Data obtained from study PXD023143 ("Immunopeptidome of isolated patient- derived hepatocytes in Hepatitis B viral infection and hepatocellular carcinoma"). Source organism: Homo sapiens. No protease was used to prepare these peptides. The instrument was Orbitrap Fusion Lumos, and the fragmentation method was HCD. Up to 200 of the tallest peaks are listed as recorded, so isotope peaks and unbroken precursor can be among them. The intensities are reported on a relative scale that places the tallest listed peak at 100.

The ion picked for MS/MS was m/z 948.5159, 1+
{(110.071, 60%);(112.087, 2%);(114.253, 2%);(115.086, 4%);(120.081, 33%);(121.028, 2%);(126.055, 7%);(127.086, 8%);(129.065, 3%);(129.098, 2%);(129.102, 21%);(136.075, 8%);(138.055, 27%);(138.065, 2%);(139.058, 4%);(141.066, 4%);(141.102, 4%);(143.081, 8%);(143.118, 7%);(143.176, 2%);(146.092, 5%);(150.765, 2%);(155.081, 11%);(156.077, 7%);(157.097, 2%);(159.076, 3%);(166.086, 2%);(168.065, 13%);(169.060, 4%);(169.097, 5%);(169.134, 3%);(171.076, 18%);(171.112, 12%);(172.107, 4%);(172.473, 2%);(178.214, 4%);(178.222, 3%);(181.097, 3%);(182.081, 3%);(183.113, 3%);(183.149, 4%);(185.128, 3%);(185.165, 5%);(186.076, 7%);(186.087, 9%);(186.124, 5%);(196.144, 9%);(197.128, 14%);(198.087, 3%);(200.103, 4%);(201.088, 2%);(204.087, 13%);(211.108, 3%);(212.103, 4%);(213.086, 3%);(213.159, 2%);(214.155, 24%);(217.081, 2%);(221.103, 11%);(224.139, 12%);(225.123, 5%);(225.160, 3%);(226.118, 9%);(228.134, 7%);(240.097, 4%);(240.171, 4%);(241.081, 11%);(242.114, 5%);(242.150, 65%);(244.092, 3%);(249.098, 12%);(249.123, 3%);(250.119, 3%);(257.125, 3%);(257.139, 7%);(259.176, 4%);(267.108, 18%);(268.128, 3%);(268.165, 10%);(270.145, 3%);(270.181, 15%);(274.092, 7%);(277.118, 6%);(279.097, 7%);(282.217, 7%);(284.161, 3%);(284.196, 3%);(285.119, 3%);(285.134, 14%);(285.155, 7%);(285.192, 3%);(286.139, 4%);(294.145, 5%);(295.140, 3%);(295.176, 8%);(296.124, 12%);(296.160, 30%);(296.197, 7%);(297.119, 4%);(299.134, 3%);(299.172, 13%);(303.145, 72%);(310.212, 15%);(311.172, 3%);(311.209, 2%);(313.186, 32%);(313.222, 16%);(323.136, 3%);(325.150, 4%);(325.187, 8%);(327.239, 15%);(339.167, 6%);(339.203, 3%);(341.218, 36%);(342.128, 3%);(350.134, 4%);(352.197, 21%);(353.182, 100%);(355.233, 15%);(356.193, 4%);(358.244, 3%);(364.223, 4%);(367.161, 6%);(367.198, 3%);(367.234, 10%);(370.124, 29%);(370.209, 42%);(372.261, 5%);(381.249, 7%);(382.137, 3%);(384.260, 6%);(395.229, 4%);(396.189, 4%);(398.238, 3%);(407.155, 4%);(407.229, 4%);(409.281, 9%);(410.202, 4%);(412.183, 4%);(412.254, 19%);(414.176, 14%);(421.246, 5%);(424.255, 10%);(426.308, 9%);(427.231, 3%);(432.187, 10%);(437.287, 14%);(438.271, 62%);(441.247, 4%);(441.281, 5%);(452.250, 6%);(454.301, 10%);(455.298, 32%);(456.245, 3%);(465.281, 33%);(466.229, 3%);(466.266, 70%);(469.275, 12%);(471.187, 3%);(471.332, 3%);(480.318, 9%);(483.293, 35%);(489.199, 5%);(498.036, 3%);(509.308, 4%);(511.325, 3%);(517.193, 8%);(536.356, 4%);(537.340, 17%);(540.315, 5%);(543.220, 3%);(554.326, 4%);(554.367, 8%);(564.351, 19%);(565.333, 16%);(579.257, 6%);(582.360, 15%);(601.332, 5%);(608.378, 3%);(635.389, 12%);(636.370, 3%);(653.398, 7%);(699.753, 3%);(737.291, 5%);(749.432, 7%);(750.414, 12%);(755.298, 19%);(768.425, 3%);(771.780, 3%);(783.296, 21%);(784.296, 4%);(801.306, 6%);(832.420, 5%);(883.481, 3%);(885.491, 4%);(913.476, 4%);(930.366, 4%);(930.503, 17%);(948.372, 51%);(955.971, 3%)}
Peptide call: QLAGLVANY
Estimated probability: 99%
Other contenders: none
PTMs: none | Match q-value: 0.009 | Measured neutral mass: 947.509 Da | Order not fixed by the main ion series: Q1-L2
Peak identities:
136.075	imm(Y)
182.081	y1
214.155	a2
242.150	b2
270.181	internal GLV
284.196	internal LVA
285.155	internal VAN
285.192	a3
296.124	y2
313.186	b3
341.218	internal AGLV
352.197	b4-H2O
353.182	b4-NH3
355.233	internal LAGL
367.161	y3
370.209	b4
398.238	internal LVAN
455.298	a5
465.281	b5-H2O
466.229	y4
466.266	b5-NH3
483.293	b5
554.367	a6
564.351	b6-H2O
565.333	b6-NH3
582.360	b6
635.389	b7-H2O
636.370	b7-NH3
653.398	b7
749.432	b8-H2O
750.414	b8-NH3
930.503	prec-H2O